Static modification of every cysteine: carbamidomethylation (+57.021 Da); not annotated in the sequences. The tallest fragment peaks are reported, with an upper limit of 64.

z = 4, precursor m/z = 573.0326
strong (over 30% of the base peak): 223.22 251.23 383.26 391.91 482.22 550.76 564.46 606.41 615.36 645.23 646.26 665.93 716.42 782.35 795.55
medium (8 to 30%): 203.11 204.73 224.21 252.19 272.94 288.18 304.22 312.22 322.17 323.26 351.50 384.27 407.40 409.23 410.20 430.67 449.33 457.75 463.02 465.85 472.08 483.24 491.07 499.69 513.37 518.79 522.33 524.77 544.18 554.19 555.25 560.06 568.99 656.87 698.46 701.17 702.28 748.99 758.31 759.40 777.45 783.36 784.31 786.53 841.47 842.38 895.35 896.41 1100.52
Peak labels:
  312.22 y2 +HR
  383.26 y3 +A
  482.22 y4 +V
  645.23 y5 +Y
  782.35 y6 +H
  391.91 y6 2+
  251.23 b2 +HL
  322.17 b3 +A
  409.23 b4 +S
  758.31 b7 +YEG
  554.19 b5-H2O
  223.22 a2
  895.35 y7 or b16-H2O 2+
  384.27 y3 isotope
Interpretation: HLASYEGTTTEGFLHYVAHR
Est. probability: 99%
Molecular formula: C103H149N29O31; Monoisotopic mass: 2288.0974 Da; Matched intensity: 27%; Bonds covered: 9 of 19; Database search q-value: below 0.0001; Source protein: Uric acid degradation bifunctional protein PucL (pucL, O32141); Position in protein: 249-268; Species: Bacillus subtilis; Observed mass: 2288.101 Da

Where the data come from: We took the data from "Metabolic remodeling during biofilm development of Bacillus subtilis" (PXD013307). Biological source: Bacillus subtilis subsp. subtilis NCIB 3610 = ATCC 6051 = DSM 10. Recorded for this sample: strain: NCIB 3610; material: pellicle biofilm cells; time: 32 h. Proteolysis was carried out with trypsin. Fragmentation type: HCD. The fragment scans are low resolution (about ±0.5 m/z).